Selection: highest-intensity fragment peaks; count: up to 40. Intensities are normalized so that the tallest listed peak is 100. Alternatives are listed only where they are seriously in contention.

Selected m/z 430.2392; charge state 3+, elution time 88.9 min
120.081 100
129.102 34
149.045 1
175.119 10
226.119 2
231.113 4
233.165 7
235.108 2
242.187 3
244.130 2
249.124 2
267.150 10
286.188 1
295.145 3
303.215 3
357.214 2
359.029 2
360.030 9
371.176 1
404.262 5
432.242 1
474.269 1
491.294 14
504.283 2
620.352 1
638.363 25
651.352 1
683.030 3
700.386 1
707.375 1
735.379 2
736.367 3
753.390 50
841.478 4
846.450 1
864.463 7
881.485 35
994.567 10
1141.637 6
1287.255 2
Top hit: FFLKDFSTKR, probability 99%
Elemental formula: C62H93N15O15 | Theoretical neutral mass: 1287.6976 Da | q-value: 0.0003 | Species: Homo sapiens | Measured neutral mass: 1287.696 Da
Fragment ions:
120.081 100 imm(F)
129.102 34 unknown
149.045 1 unknown
175.119 10 y1
226.119 2 unknown
231.113 4 unknown
233.165 7 unknown
235.108 2 int FS
242.187 3 int LK
244.130 2 int KD
249.124 2 unknown
267.150 10 a2
286.188 1 y2-NH3
295.145 3 b2
303.215 3 y2
357.214 2 int LKD
359.029 2 unknown
360.030 9 unknown
371.176 1 unknown
404.262 5 y3
432.242 1 y7-H2O++
474.269 1 y4-NH3
491.294 14 y4
504.283 2 int FLKD
620.352 1 y5-H2O
638.363 25 y5
651.352 1 b5
683.030 3 unknown
700.386 1 unknown
707.375 1 unknown
735.379 2 y6-H2O
736.367 3 y6-NH3
753.390 50 y6
841.478 4 unknown
846.450 1 unknown
864.463 7 y7-NH3
881.485 35 y7
994.567 10 y8
1141.637 6 y9
1287.255 2 unknown

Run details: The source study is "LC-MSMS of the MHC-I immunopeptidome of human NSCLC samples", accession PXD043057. Species of origin: Homo sapiens. No protease was used to prepare these peptides. Run on orbitrap.